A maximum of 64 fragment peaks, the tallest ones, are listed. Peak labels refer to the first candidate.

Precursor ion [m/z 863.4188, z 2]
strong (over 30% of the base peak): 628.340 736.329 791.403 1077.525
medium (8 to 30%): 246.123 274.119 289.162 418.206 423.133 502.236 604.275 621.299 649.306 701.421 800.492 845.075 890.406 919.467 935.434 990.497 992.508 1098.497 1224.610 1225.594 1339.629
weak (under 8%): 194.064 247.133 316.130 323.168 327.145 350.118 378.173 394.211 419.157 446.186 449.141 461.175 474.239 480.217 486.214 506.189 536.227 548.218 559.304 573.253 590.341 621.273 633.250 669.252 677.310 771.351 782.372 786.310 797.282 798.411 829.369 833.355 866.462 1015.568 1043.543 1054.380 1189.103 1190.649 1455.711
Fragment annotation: 289.162 y2, 418.206 y3, 628.340 y5, 791.403 y6, 919.467 y7, 990.497 y8, 1077.525 y9, 1224.610 y10, 1339.629 y11, 274.119 b2, 502.236 b4, 649.306 b5, 736.329 b6, 935.434 b8, 1098.497 b9, 246.123 a2, 474.239 a4
Leading candidate: C[+57.0215]LLDFSAQYPLENR [0.99]
Mods: carbamidomethylation on C1
Elemental formula: C76H116N20O24S
Precursor mass error: +2.2 ppm
Matched intensity: 54%
Cleavages seen: 10 of 13
Taxon: Flavobacterium johnsoniae
Order not fixed by the main ion series: C1-L2, P10-L11, N13-R14
Probable co-eluting peptide: MSEADFDQVIDVNLK (2+, m/z 862.42): 419.157 b4, 701.421 y6, 800.492 y7, 1190.649 y10

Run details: The sample analysed here came from Flavobacterium johnsoniae. Sample conditions: medium: CYE medium. The proteins were cleaved with trypsin. These spectra were measured on timsTOF Pro.